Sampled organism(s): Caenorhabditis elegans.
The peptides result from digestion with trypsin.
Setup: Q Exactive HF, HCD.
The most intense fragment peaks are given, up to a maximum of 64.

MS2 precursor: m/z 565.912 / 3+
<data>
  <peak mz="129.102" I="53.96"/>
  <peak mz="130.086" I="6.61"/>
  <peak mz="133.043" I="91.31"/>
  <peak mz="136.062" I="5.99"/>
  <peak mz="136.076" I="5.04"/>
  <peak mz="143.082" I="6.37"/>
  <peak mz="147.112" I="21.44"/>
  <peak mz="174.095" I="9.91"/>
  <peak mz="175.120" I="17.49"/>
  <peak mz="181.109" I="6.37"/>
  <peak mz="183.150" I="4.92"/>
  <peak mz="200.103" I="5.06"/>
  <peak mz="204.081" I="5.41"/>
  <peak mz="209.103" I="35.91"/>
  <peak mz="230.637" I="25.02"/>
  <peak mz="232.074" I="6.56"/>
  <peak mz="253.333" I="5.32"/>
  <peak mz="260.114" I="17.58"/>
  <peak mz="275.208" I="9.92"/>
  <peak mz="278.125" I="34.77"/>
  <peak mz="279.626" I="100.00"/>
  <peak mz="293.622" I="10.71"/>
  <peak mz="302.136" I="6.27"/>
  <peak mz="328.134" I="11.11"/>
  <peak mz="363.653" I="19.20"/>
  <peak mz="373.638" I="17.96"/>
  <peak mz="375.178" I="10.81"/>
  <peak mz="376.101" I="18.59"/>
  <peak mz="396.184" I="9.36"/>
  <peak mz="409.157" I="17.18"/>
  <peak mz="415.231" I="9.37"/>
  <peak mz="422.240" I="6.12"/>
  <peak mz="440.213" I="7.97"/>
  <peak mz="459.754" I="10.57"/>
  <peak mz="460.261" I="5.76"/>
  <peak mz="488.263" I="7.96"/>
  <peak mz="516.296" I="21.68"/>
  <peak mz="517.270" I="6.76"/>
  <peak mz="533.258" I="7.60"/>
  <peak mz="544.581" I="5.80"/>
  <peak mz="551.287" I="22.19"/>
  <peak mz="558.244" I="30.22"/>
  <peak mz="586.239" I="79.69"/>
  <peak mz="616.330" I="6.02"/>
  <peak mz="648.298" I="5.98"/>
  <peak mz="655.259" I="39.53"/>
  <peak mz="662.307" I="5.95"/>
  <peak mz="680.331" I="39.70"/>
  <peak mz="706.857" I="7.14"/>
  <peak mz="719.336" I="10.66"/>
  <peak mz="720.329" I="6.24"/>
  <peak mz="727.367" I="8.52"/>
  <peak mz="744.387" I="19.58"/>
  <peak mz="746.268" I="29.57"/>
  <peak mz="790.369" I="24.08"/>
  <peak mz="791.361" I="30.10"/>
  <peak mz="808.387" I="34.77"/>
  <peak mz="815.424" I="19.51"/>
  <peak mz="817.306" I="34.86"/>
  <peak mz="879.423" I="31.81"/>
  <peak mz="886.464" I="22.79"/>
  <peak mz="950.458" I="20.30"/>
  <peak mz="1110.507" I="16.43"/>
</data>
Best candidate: HAS[Phospho]PIC[Carbamidomethyl]AAQEEM[Oxidation]KK
ID confidence: confident
Modified residues: phosphorylation on S3, carbamidomethylation on C6 and oxidation on M12
Theoretical neutral mass: 1694.7157 Da
Intensity explained: 69%
Cleavages seen: 11 of 13
Protein: Histone deacetylase (hda-3, G5ECH0)
Protein positions: 442-455
Organism: Caenorhabditis elegans
Observed mass: 1694.714 Da
What each peak is: {"133.043": "Imm-C(cam)", "586.239": "b5", "129.102": "y1-H2O", "680.331": "y5", "209.103": "b2", "817.306": "b7", "278.125": "b3-H3PO4", "808.387": "y6", "879.423": "y7", "558.244": "a5", "791.361": "y6-NH3", "746.268": "b6", "790.369": "b8-H3PO4", "886.464": "y8-CH4SO", "551.287": "y4", "147.112": "y1", "950.458": "y8", "744.387": "y6-CH4SO", "815.424": "y7-CH4SO", "376.101": "b3", "373.638": "b6 2+", "409.157": "b7 2+", "375.178": "b4-H3PO4", "293.622": "b5 2+", "275.208": "y2", "396.184": "y6-NH3 2+", "440.213": "y7 2+", "488.263": "b5-H3PO4", "533.258": "precursor-H3PO4 3+", "130.086": "y1-NH3", "232.074": "int C[Carbamidomethyl]A", "181.109": "a2", "143.082": "int AA", "422.240": "y3", "616.330": "y5-CH4SO", "648.298": "b6-H3PO4", "544.581": "precursor-CH4SO 3+", "204.081": "int C[Carbamidomethyl]A-CO", "200.103": "int AQ"}